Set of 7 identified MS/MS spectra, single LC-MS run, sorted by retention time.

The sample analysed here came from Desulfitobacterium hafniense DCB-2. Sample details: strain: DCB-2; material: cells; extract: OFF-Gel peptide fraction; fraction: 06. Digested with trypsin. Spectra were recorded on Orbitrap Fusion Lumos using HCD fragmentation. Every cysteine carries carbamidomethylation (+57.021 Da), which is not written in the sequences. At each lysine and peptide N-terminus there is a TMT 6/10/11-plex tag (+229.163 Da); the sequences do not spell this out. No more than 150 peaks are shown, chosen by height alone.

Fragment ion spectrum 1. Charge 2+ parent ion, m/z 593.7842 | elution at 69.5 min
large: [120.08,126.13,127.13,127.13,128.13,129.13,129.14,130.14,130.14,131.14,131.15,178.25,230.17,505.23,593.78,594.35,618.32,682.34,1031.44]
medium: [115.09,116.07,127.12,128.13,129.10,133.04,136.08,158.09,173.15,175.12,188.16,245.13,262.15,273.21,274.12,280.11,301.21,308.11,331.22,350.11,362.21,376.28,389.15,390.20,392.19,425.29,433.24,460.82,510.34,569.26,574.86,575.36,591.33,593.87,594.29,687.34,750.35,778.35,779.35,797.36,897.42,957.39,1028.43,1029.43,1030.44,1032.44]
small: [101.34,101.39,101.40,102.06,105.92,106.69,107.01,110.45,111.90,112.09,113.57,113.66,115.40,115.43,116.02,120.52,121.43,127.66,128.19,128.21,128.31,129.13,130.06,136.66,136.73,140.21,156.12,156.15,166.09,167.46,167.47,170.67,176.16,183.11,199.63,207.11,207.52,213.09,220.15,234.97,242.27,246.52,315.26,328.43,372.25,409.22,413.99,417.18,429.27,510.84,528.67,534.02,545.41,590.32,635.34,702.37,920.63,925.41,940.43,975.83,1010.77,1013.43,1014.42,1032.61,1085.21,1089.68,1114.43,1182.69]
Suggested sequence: CDLCFSR [99%]
PTMs: only the fixed ones | From protein: 4Fe-4S ferredoxin iron-sulfur binding domain protein (Dhaf_3791, B8FRP7)
Peak annotations: 112.09 is R-NH3 immonium; 120.08 is F immonium; 126.13 is reporter ion; 127.12 is reporter ion; 127.13 is reporter ion; 127.13 is reporter ion; 128.13 is reporter ion; 128.13 is reporter ion; 129.13 is reporter ion; 129.13 is reporter ion; 129.14 is reporter ion; 130.14 is reporter ion; 130.14 is reporter ion; 131.14 is reporter ion; 131.15 is reporter ion; 133.04 is C(cam) immonium; 158.09 is y(1)-NH3; 175.12 is y(1); 230.17 is whole tag; 245.13 is y(2)-NH3; 262.15 is y(2); 362.21 is a(1); 389.15 is DLC internal; 390.20 is b(1); 392.19 is y(3)-NH3; 409.22 is y(3); 505.23 is b(2); 569.26 is y(4); 590.32 is a(3); 593.78 is p^2+; 594.29 is p^2+ isotope; 618.32 is b(3); 682.34 is y(5); 750.35 is a(4); 778.35 is b(4); 779.35 is b(4) isotope; 797.36 is y(6); 897.42 is a(5); 925.41 is b(5)

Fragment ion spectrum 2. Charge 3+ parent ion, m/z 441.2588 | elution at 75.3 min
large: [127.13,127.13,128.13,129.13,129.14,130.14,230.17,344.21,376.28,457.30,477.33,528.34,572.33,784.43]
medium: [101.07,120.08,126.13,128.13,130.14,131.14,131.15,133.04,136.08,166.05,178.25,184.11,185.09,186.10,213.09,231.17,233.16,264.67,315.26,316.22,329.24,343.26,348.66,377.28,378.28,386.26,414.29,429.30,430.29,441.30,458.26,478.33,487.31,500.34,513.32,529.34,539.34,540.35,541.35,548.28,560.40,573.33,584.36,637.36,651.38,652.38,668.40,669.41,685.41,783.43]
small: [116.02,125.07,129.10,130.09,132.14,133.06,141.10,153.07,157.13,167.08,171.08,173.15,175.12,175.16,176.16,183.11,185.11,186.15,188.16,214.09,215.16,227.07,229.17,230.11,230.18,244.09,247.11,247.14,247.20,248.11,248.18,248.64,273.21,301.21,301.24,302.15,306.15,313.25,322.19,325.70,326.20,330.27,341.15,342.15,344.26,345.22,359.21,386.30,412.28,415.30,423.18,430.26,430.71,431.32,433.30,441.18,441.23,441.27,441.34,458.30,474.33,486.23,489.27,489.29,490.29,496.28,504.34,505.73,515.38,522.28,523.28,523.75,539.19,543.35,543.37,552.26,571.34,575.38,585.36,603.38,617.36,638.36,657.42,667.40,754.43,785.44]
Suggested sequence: NIDLCTK [95%]
PTMs: only the fixed ones | From protein: Rubrerythrin (Dhaf_2235, B8FSQ7)
Peak annotations: 126.13 is reporter ion; 127.13 is reporter ion; 127.13 is reporter ion; 128.13 is reporter ion; 128.13 is reporter ion; 129.13 is reporter ion; 129.14 is reporter ion; 130.14 is reporter ion; 130.14 is reporter ion; 131.14 is reporter ion; 131.15 is reporter ion; 132.14 is reporter ion isotope; 133.04 is C(cam) immonium; 230.17 is whole tag; 231.17 is whole tag isotope; 316.22 is a(1); 344.21 is b(1); 345.22 is b(1) isotope; 376.28 is y(1); 377.28 is y(1) isotope; 378.28 is y(1) 2nd isotope; 429.30 is a(2); 457.30 is b(2); 458.30 is b(2) isotope; 477.33 is y(2); 478.33 is y(2) isotope; 572.33 is b(3); 573.33 is b(3) isotope; 637.36 is y(3); 638.36 is y(3) isotope; 657.42 is a(4); 667.40 is b(4)-H2O; 685.41 is b(4)

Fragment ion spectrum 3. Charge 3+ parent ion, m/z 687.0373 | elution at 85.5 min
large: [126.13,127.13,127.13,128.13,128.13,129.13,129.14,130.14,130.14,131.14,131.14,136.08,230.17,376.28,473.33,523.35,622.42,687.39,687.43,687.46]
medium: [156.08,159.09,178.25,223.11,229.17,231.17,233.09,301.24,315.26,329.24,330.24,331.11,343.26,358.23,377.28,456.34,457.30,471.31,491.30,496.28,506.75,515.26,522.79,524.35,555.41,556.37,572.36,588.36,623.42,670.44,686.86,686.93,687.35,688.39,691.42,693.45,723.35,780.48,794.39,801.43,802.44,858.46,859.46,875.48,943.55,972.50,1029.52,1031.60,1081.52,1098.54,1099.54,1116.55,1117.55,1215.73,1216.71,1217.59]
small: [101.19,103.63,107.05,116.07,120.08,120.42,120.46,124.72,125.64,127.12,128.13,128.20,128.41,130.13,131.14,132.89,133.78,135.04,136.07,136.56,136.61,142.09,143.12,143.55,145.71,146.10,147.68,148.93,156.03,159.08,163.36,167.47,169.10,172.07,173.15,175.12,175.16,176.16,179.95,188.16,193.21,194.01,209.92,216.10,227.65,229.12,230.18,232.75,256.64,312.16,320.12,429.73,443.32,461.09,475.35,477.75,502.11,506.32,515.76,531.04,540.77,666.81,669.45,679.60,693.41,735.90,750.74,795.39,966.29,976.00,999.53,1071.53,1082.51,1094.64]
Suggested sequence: QLTDNGNGSYSAVFK [99%]
PTMs: only the fixed ones | From protein: Prokaryotic membrane lipoprotein lipid attachment site profile (Dhaf_1643, B8FPG4)
Peak annotations: 120.08 is F immonium; 126.13 is reporter ion; 127.12 is reporter ion; 127.13 is reporter ion; 127.13 is reporter ion; 128.13 is reporter ion; 128.13 is reporter ion; 128.13 is reporter ion; 129.13 is reporter ion; 129.14 is reporter ion; 130.13 is reporter ion; 130.14 is reporter ion; 130.14 is reporter ion; 131.14 is reporter ion; 131.14 is reporter ion; 131.14 is reporter ion; 136.08 is Y immonium; 230.17 is whole tag; 231.17 is whole tag isotope; 330.24 is a(1); 358.23 is b(1); 376.28 is y(1); 377.28 is y(1) isotope; 443.32 is a(2); 471.31 is b(2); 506.32 is y(2)-NH3; 523.35 is y(2); 524.35 is y(2) isotope; 572.36 is b(3); 622.42 is y(3); 623.42 is y(3) isotope; 693.45 is y(4); 780.48 is y(5); 801.43 is b(5); 802.44 is b(5) isotope; 858.46 is b(6); 859.46 is b(6) isotope; 943.55 is y(6); 972.50 is b(7); 1029.52 is b(8); 1098.54 is b(9)-H2O; 1099.54 is b(9)-H2O isotope; 1116.55 is b(9); 1117.55 is b(9) isotope

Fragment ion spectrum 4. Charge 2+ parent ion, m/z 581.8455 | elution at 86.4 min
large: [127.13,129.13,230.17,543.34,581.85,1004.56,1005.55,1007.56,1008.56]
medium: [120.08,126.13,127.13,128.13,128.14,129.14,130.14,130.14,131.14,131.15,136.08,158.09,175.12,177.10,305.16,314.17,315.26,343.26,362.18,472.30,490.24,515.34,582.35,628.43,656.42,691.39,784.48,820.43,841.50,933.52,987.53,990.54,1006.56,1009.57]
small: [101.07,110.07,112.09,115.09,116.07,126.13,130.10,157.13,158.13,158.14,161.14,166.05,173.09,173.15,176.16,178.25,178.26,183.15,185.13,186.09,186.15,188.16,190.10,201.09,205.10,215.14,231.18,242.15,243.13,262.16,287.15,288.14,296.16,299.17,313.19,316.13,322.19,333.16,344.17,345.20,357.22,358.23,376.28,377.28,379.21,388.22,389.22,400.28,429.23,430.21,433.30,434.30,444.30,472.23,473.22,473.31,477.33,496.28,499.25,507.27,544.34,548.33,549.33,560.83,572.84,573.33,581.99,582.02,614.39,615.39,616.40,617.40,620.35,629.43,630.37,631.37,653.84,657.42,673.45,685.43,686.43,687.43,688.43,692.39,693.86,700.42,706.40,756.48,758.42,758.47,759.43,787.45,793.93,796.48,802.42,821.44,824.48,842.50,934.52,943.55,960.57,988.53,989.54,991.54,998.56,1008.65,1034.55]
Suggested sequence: LEAIQGFR [99%]
PTMs: only the fixed ones | From protein: Pyrimidine-nucleoside phosphorylase (Dhaf_3447, B8FPN3)
Peak annotations: 101.07 is Q immonium; 112.09 is R-NH3 immonium; 120.08 is F immonium; 126.13 is reporter ion; 126.13 is reporter ion; 127.13 is reporter ion; 127.13 is reporter ion; 128.13 is reporter ion; 128.14 is reporter ion; 129.13 is reporter ion; 129.14 is reporter ion; 130.14 is reporter ion; 130.14 is reporter ion; 131.14 is reporter ion; 131.15 is reporter ion; 157.13 is AI-CO internal; 158.09 is y(1)-NH3; 158.14 is AI-CO internal isotope; 173.09 is EA-CO internal; 175.12 is y(1); 177.10 is GF-CO internal; 185.13 is AI internal; 186.09 is QG internal; 201.09 is EA internal; 205.10 is GF internal; 230.17 is whole tag; 231.18 is whole tag isotope; 242.15 is IQ internal; 296.16 is EAI-H2O internal; 299.17 is IQG internal; 305.16 is y(2)-NH3; 313.19 is AIQ internal; 314.17 is EAI internal; 315.26 is a(1); 322.19 is y(2); 333.16 is QGF internal; 343.26 is b(1); 362.18 is y(3)-NH3; 379.21 is y(3); 444.30 is a(2); 472.30 is b(2); 473.31 is b(2) isotope; 490.24 is y(4)-NH3; 507.27 is y(4); 515.34 is a(3); 543.34 is b(3); 544.34 is b(3) isotope; 572.84 is p-H2O^2+; 573.33 is p-NH3^2+; 581.85 is p^2+; 582.35 is p^2+ isotope; 620.35 is y(5); 628.43 is a(4); 629.43 is a(4) isotope; 656.42 is b(4); 657.42 is b(4) isotope; 691.39 is y(6); 692.39 is y(6) isotope; 756.48 is a(5); 784.48 is b(5); 802.42 is y(7)-H2O; 820.43 is y(7); 821.44 is y(7) isotope; 824.48 is b(6)-NH3; 841.50 is b(6); 842.50 is b(6) isotope

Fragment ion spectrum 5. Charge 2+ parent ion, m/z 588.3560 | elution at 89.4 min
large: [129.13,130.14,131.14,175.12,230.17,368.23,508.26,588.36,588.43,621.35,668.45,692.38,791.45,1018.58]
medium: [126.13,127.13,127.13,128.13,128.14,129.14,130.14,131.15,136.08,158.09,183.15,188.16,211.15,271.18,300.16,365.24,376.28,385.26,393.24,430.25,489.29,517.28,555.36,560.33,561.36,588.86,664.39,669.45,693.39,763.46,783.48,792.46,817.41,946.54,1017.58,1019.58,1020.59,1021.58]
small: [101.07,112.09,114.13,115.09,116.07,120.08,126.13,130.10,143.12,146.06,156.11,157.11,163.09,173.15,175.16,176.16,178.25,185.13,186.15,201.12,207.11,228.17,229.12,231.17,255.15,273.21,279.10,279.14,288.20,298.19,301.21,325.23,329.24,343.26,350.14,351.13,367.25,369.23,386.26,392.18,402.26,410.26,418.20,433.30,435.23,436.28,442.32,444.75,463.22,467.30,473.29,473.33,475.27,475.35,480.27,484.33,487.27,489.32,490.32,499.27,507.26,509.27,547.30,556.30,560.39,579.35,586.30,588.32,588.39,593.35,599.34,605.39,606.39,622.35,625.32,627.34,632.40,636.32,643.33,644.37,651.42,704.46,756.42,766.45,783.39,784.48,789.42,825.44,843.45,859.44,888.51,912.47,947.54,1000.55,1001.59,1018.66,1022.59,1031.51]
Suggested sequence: YDLAVPLR [99%]
PTMs: only the fixed ones | From protein: threonine ammonia-lyase (Dhaf_1079, B8FZR5)
Peak annotations: 112.09 is R-NH3 immonium; 126.13 is reporter ion; 126.13 is reporter ion; 127.13 is reporter ion; 127.13 is reporter ion; 128.13 is reporter ion; 128.14 is reporter ion; 129.13 is reporter ion; 129.14 is reporter ion; 130.14 is reporter ion; 130.14 is reporter ion; 131.14 is reporter ion; 131.15 is reporter ion; 136.08 is Y immonium; 157.11 is y(1)-H2O; 158.09 is y(1)-NH3; 175.12 is y(1); 183.15 is PL-CO internal; 185.13 is LA internal; 201.12 is DL-CO internal; 211.15 is PL internal; 229.12 is DL internal; 230.17 is whole tag; 231.17 is whole tag isotope; 271.18 is y(2)-NH3; 288.20 is y(2); 300.16 is DLA internal; 365.24 is a(1); 367.25 is y(3)-H2O; 368.23 is y(3)-NH3; 369.23 is y(3)-NH3 isotope; 385.26 is y(3); 386.26 is y(3) isotope; 393.24 is b(1); 467.30 is y(4)-NH3; 480.27 is a(2); 484.33 is y(4); 508.26 is b(2); 509.27 is b(2) isotope; 555.36 is y(5); 579.35 is p-H2O^2+; 588.36 is p^2+; 588.86 is p^2+ isotope; 593.35 is a(3); 621.35 is b(3); 622.35 is b(3) isotope; 651.42 is y(6)-NH3; 664.39 is a(4); 668.45 is y(6); 669.45 is y(6) isotope; 692.38 is b(4); 693.39 is b(4) isotope; 763.46 is a(5); 766.45 is y(7)-NH3; 783.48 is y(7); 784.48 is y(7) isotope; 791.45 is b(5); 792.46 is b(5) isotope; 888.51 is b(6); 1001.59 is b(7)

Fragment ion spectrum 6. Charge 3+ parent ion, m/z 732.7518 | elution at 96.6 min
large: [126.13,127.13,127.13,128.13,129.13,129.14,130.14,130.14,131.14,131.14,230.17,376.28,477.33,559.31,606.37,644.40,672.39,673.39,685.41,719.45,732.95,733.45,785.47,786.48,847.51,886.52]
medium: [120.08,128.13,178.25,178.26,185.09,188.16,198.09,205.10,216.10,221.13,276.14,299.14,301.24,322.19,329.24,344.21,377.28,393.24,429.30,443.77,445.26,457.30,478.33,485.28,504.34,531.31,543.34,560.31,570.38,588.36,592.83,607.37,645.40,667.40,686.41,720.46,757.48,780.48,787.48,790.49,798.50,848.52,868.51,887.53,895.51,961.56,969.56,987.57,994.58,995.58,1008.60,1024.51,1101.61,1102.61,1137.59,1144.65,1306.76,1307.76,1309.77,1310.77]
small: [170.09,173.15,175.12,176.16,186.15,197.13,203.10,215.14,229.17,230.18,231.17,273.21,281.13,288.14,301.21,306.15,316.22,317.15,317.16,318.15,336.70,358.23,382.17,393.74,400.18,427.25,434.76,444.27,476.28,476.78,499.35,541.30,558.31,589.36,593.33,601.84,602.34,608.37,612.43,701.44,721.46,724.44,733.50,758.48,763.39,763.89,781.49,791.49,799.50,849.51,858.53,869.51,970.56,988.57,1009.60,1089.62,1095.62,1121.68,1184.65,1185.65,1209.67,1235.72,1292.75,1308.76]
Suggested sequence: AGSNIITTNTFGAIETK [99%]
PTMs: only the fixed ones | From protein: Homocysteine S-methyltransferase (Dhaf_0839, B8FX16)
Peak annotations: 120.08 is F immonium; 126.13 is reporter ion; 127.13 is reporter ion; 127.13 is reporter ion; 128.13 is reporter ion; 128.13 is reporter ion; 129.13 is reporter ion; 129.14 is reporter ion; 130.14 is reporter ion; 130.14 is reporter ion; 131.14 is reporter ion; 131.14 is reporter ion; 185.09 is TT-H2O internal; 197.13 is IT-H2O internal; 198.09 is TN-H2O internal; 203.10 is TT internal; 205.10 is FG internal; 215.14 is IT internal; 216.10 is TN internal; 230.17 is whole tag; 231.17 is whole tag isotope; 273.21 is a(1); 276.14 is FGA internal; 288.14 is TFG-H2O internal; 299.14 is TTN-H2O internal; 301.21 is b(1); 306.15 is TFG internal; 317.15 is TTN internal; 358.23 is b(2); 376.28 is y(1); 377.28 is y(1) isotope; 427.25 is b(3)-H2O; 445.26 is b(3); 477.33 is y(2); 478.33 is y(2) isotope; 531.31 is a(4); 541.30 is b(4)-H2O; 559.31 is b(4); 560.31 is b(4) isotope; 588.36 is y(3)-H2O; 589.36 is y(3)-H2O isotope; 606.37 is y(3); 607.37 is y(3) isotope; 608.37 is y(3) 2nd isotope; 644.40 is a(5); 645.40 is a(5) isotope; 672.39 is b(5); 673.39 is b(5) isotope; 701.44 is y(4)-H2O; 719.45 is y(4); 720.46 is y(4) isotope; 721.46 is y(4) 2nd isotope; 757.48 is a(6); 758.48 is a(6) isotope; 785.47 is b(6); 786.48 is b(6) isotope; 787.48 is b(6) 2nd isotope; 790.49 is y(5); 791.49 is y(5) isotope; 847.51 is y(6); 848.52 is y(6) isotope; 849.51 is y(6) 2nd isotope; 858.53 is a(7); 868.51 is b(7)-H2O; 869.51 is b(7)-H2O isotope; 886.52 is b(7); 887.53 is b(7) isotope; 969.56 is b(8)-H2O; 970.56 is b(8)-H2O isotope; 987.57 is b(8); 988.57 is b(8) isotope; 994.58 is y(7); 995.58 is y(7) isotope; 1095.62 is y(8); 1101.61 is b(9); 1102.61 is b(9) isotope; 1184.65 is b(10)-H2O; 1185.65 is b(10)-H2O isotope; 1209.67 is y(9)

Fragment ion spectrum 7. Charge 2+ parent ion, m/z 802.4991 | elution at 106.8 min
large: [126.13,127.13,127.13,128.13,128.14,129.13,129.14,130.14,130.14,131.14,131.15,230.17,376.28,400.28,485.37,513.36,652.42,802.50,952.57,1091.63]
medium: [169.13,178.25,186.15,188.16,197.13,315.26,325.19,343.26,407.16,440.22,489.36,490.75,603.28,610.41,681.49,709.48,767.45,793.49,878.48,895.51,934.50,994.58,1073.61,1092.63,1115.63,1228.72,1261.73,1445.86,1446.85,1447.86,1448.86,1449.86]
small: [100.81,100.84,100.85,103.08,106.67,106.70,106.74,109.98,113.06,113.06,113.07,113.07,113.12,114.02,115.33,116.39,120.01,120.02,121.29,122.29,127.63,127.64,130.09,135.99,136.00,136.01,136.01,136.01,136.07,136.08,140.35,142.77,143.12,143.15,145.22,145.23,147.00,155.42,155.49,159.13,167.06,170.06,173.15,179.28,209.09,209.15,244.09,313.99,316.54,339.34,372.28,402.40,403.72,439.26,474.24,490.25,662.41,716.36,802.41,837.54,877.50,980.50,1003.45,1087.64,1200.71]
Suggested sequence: LGLPVQDYLK [99%]
PTMs: only the fixed ones | From protein: Cobalt transport protein (Dhaf_1502, B8FP29)
Peak annotations: 126.13 is reporter ion; 127.13 is reporter ion; 127.13 is reporter ion; 128.13 is reporter ion; 128.14 is reporter ion; 129.13 is reporter ion; 129.14 is reporter ion; 130.14 is reporter ion; 130.14 is reporter ion; 131.14 is reporter ion; 131.15 is reporter ion; 136.08 is Y immonium; 169.13 is PV-CO internal; 197.13 is PV internal; 230.17 is whole tag; 244.09 is QD internal; 315.26 is a(1); 325.19 is PVQ internal; 343.26 is b(1); 372.28 is a(2); 376.28 is y(1); 400.28 is b(2); 407.16 is QDY internal; 439.26 is y(5)-H2O^2+; 440.22 is PVQD internal; 485.37 is a(3); 489.36 is y(2); 513.36 is b(3); 603.28 is PVQDY internal; 610.41 is b(4); 652.42 is y(3); 681.49 is a(5); 709.48 is b(5); 716.36 is PVQDYL internal; 767.45 is y(4); 793.49 is p-H2O^2+; 802.50 is p^2+; 837.54 is b(6); 877.50 is y(5)-H2O; 878.48 is y(5)-NH3; 895.51 is y(5); 952.57 is b(7); 994.58 is y(6); 1073.61 is y(7)-H2O; 1087.64 is a(8); 1091.63 is y(7); 1092.63 is y(7) isotope; 1115.63 is b(8); 1228.72 is b(9); 1261.73 is y(9)